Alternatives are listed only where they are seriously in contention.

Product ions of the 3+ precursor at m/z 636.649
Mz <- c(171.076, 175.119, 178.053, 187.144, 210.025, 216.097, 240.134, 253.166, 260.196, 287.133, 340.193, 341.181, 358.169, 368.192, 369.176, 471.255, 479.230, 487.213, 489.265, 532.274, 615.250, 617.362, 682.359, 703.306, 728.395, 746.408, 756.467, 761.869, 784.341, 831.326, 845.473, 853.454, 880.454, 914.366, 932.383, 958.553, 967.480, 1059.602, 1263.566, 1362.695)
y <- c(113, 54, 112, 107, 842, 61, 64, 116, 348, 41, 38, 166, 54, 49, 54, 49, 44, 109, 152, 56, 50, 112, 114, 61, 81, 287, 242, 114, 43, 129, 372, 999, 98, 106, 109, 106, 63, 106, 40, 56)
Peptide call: QSAVC(+57.02)SSETLVEKNDLK (confidence 99%)
Elemental formula: C78H134N22O31S
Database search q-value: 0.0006
Termini: one end was not made by the enzyme
Annotated peaks:
* 216.10 = b2
* 260.20 = y2
* 287.13 = b3
* 358.17 = internal KND
* 368.19 = b4-H2O
* 369.18 = b4-NH3
* 471.26 = y4-H2O
* 487.21 = internal EKND
* 489.27 = y4
* 615.25 = b6-H2O
* 617.36 = y5
* 728.40 = y6-H2O
* 746.41 = y6
* 761.87 = y13(2+)
* 831.33 = b8-H2O
* 845.47 = y7
* 932.38 = b9-H2O
* 958.55 = y8
* 1059.60 = y9
* 1362.70 = y12

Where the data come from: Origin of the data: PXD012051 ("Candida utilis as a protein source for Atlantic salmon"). The biological material was derived from Salmo salar. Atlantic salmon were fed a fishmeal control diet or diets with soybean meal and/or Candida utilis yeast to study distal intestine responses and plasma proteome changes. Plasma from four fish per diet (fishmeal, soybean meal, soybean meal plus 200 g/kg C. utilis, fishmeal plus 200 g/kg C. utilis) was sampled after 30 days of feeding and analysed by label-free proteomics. Conditions of this sample: material: blood plasma. Proteolytic enzyme: trypsin. Tandem mass spectra were obtained on Q Exactive.